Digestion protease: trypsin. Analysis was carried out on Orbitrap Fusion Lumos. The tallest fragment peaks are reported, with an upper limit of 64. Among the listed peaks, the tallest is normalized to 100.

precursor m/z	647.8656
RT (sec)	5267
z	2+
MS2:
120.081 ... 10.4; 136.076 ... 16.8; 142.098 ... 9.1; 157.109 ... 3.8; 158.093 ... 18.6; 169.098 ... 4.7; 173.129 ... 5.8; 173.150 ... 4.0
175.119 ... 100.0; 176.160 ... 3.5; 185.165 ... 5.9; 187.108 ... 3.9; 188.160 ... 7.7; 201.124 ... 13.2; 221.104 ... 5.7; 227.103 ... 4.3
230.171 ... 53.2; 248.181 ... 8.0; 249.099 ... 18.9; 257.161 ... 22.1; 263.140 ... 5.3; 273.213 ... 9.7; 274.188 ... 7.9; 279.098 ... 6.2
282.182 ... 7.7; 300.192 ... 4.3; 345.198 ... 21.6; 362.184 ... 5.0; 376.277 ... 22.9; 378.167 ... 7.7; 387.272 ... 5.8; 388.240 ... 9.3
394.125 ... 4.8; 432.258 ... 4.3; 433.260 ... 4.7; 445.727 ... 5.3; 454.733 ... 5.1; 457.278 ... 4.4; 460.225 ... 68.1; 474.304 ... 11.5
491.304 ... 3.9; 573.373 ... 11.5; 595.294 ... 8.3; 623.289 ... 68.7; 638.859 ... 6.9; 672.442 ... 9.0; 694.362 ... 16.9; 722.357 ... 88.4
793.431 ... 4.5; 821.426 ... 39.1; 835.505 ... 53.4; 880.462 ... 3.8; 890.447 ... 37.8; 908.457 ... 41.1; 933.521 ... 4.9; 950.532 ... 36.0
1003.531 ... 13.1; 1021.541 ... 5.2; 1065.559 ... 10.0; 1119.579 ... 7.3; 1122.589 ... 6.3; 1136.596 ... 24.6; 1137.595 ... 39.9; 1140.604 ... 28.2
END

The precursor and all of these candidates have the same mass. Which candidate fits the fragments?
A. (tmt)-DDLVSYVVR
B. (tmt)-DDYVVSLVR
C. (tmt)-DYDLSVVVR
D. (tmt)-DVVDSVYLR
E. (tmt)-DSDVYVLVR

B. Matched b and y ions by option: 7 for A, 15 for B, 7 for C, 3 for D and 8 for E.

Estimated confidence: almost certain
What each peak is: 136.08 = Y immonium | 157.11 = y1-H2O | 158.09 = y1-NH3 | 169.10 = int(VS-H2O) | 173.13 = int(SL-CO) | 175.12 = y1 | 187.11 = int(VS) | 201.12 = int(SL) | 230.17 = whole tag | 257.16 = y2-NH3 | 263.14 = int(YV) | 274.19 = y2 | 279.10 = int(DY) | 282.18 = int(VSL-H2O) | 300.19 = int(VSL) | 345.20 = b1 | 378.17 = int(DYV) | 387.27 = y3 | 457.28 = y4-NH3 | 460.23 = b2 | 474.30 = y4 | 573.37 = y5 | 595.29 = a3 | 623.29 = b3 | 638.86 = p-H2O++ | 672.44 = y6 | 694.36 = a4 | 722.36 = b4 | 793.43 = a5 | 821.43 = b5 | 835.51 = y7 | 880.46 = a6 | 890.45 = b6-H2O | 908.46 = b6 | 950.53 = y8 | 1003.53 = b7-H2O | 1021.54 = b7